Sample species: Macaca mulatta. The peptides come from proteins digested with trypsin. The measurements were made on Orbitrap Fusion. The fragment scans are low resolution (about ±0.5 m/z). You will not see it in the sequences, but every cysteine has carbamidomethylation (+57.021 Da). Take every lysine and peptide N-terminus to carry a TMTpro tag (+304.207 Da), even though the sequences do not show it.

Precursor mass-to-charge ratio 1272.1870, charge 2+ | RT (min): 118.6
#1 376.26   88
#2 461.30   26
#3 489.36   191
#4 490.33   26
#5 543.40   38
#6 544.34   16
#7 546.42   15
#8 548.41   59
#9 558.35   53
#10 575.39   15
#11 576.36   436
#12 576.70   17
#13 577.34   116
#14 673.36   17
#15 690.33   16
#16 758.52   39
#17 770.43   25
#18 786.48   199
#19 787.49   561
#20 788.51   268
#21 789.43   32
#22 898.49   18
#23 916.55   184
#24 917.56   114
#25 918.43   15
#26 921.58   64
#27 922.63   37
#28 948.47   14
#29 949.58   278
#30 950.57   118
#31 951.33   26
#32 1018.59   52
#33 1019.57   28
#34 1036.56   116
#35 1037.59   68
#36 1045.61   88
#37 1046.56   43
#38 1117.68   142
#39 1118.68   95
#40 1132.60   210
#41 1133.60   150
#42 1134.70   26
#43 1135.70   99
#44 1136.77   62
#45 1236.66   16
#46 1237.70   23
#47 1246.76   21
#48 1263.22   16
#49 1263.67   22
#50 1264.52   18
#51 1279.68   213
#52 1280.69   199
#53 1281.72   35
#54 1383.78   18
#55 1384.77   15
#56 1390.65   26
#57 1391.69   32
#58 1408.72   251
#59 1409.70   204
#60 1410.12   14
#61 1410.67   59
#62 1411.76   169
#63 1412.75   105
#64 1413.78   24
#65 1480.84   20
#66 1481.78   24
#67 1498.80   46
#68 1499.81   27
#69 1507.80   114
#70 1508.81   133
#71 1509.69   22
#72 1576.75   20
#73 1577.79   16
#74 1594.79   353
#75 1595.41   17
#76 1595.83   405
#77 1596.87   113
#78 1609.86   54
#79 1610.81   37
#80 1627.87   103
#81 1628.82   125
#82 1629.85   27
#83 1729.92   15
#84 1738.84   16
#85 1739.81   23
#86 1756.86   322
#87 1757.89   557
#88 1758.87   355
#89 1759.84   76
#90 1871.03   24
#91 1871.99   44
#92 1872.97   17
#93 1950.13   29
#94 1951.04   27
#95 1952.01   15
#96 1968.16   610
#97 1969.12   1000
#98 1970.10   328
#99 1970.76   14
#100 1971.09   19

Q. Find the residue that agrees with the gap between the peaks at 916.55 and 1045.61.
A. The gap amounts to 129.06; the matching residue is glutamate (E) at residue mass 129.04.

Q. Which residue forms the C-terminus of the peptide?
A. Arginine (R)

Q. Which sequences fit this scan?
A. ALSPLYSVEFSEEPFGVIVR (prob. 99%)

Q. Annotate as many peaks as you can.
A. 1968.16 is y17, 787.49 is y7, 1757.89 is y15, 576.36 is b3, 1758.87 is y15 isotope, 1594.79 is y14, 1756.86 is b13, 949.58 is b6, 788.51 is y7 isotope, 1408.72 is y12, 1279.68 is y11, 1132.60 is y10, 1409.70 is y12 isotope, 1280.69 is y11 isotope, 786.48 is b5, 489.36 is b2, 916.55 is y8, 1411.76 is b10, 1133.60 is y10 isotope, 1117.68 is b8-H2O, 1508.81 is y13 isotope, 1628.82 is b12 isotope, 950.57 is b6 isotope, 1036.56 is b7, 1507.80 is y13, 917.56 is y8 isotope, 1412.75 is b10 isotope, 1627.87 is b12, 1135.70 is b8, 1118.68 is b8-H2O isotope, 1045.61 is y9, 376.26 is b1, 1037.59 is b7 isotope, 921.58 is a6, 1136.77 is b8 isotope, 548.41 is a3, 1609.86 is b12-H2O, 558.35 is b3-H2O, 1018.59 is b7-H2O, 1498.80 is b11, 1046.56 is y9 isotope, 758.52 is a5, 543.40 is y5, 1610.81 is b12-H2O isotope, 1391.69 is y12-NH3, 1950.13 is y17-H2O, 1019.57 is b7-H2O isotope, 1499.81 is b11 isotope, 1390.65 is y12-H2O, 461.30 is a2, 490.33 is b2 isotope, 770.43 is y7-NH3, 1481.78 is b11-NH3, 1871.03 is y16, 1246.76 is b9-H2O, 1480.84 is b11-H2O, 544.34 is y5 isotope, 1738.84 is b13-H2O

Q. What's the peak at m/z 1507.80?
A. m/z 1507.80 represents y13, namely the last 13 residues (VEFSEEPFGVIVR), charge 1+.

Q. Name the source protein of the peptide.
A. Lysosomal alpha-glucosidase (GAA, F7AD90), residues 204 to 223; the same sequence is also encoded elsewhere (other genes: 1).